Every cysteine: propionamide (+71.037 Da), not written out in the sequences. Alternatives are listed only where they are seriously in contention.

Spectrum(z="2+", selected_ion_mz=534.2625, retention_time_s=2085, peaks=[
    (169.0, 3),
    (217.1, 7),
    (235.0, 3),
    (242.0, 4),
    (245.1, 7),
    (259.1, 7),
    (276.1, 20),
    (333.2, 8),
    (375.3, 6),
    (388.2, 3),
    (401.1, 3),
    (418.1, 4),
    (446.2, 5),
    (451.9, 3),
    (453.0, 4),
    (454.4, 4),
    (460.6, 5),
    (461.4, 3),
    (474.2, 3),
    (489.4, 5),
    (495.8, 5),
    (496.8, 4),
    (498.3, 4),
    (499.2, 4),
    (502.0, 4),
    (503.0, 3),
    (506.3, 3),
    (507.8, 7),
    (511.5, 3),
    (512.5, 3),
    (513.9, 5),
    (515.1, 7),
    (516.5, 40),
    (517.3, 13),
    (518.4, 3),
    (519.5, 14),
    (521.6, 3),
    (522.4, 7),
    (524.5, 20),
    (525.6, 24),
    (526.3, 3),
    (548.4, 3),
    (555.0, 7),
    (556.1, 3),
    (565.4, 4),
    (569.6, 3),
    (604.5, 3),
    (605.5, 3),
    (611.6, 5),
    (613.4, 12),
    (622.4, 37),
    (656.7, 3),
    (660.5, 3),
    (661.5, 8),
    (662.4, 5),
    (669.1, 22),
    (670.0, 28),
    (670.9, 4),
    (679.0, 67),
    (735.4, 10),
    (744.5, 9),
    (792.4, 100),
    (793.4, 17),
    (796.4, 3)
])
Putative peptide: FQGLSAMGEK (0.98)
Modifications: none | Precursor mass error: -1.2 ppm | Backbone bonds with an ion: 2 of 9 | Measured neutral mass: 1066.510 Da
Fragment ions: y8 at 792.4, y6 at 622.4, parent-H2O 2+ at 525.6, b2 or y2 at 276.1, y8 isotope at 793.4, y7 or b7 at 735.4

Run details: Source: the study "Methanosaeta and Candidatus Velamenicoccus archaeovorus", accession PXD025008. Experimental condition: run type: fraction series; organism: Methanosaeta and Candidatus Velamenicoccus archaeovorus (enrichment culture); material: cells; medium: methanogenic medium with limonene as carbon source; extract: 10 000 S pellet (10kS cells); fraction: gel slice 02. The enzyme used for digestion was trypsin. The mass spectrometer used was LTQ Orbitrap Velos, with CID as the fragmentation method. Fragment tolerance: 0.5 m/z.